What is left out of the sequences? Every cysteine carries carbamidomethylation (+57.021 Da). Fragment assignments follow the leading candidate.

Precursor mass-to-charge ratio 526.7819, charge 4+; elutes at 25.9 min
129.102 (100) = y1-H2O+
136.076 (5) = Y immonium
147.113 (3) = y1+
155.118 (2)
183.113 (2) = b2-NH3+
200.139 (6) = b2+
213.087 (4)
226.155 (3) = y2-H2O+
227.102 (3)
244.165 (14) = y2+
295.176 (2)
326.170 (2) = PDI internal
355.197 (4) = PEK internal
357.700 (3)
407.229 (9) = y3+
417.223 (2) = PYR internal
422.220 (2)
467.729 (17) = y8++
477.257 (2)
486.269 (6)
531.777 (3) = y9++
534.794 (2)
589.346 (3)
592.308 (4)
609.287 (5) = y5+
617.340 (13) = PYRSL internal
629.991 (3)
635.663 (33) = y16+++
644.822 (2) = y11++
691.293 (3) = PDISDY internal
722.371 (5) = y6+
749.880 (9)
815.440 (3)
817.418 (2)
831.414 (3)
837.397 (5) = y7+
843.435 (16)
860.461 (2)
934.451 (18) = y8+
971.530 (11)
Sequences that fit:
1) AKPYRSLPEKPDISDYPK (99%)
Modified residues: none | Monoisotopic mass: 2103.1001 Da | Matched intensity: 76% | Backbone bonds with an ion: 10 of 17 | Residues the ladder does not order: A1-K2, P3-L7, P8-E9, S14-D15

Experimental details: The sample: run type: standard. MS/MS fragmentation: HCD. The peptides are synthetic standards.